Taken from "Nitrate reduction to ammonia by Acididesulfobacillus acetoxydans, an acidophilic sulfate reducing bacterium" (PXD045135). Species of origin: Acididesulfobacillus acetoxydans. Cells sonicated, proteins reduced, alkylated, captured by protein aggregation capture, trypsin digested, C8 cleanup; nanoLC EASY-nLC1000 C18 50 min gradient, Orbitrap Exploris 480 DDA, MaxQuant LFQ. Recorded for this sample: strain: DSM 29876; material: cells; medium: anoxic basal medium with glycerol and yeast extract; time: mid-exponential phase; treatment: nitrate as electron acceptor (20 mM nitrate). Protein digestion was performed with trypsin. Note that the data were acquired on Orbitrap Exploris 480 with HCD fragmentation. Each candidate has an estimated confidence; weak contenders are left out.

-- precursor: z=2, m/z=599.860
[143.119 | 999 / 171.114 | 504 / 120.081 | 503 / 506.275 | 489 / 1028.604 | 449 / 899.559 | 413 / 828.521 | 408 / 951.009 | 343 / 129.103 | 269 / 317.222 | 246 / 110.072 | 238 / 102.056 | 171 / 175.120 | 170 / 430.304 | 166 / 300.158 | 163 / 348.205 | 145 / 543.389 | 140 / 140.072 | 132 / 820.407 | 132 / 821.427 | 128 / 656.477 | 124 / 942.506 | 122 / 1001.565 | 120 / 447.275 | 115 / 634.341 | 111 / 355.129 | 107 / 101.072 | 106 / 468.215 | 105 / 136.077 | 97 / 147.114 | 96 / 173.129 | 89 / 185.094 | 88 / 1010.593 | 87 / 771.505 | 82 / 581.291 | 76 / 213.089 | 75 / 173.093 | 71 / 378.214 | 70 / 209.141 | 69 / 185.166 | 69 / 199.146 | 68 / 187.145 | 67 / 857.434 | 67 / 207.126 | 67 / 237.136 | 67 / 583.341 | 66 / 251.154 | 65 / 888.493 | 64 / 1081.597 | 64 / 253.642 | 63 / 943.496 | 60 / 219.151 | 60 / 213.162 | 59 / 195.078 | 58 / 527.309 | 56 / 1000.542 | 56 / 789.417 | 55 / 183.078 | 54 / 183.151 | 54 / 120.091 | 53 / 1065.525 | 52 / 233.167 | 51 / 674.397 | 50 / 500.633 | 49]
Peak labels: 147.114 [y1 +K], 317.222 [y3 +GL], 430.304 [y4 +I], 543.389 [y5 +L], 656.477 [y6 +L], 771.505 [y7 +D], 828.521 [y8 +G], 899.559 [y9 +A], 1028.604 [y10 +E], 171.114 [b2 +GI], 300.158 [b3 +E], 129.103 [y1-H2O], 1010.593 [y10-H2O], 143.119 [a2], 102.056 [imm E]
Assignment: GIEAGDLLIGLK (99%)
Molecular formula: C54H95N13O17 | Explained intensity: 45% | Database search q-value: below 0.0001 | Measured neutral mass: 1197.705 Da | Stretches of unproven order: G1-I2, G10-L11